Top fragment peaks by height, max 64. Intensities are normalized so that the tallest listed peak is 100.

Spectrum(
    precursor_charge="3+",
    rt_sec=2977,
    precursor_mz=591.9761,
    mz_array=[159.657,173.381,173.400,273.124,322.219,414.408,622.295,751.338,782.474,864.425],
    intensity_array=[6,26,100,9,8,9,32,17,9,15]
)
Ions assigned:
622.30	y5
751.34	y6 +E
864.43	y7 +L
Shortlist:
- NLLQELAQLEGEFNR | 60%

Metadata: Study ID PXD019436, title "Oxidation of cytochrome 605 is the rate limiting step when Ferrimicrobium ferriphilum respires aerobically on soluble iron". The sample originates from Ferrimicrobium acidiphilum DSM 19497. Sample details: run type: fraction series; strain: DSM 19497; material: cells; fraction: basic reverse phase fraction 11. Peptides were produced with trypsin as the protease. The spectra come from Orbitrap Fusion, and fragmentation was by HCD.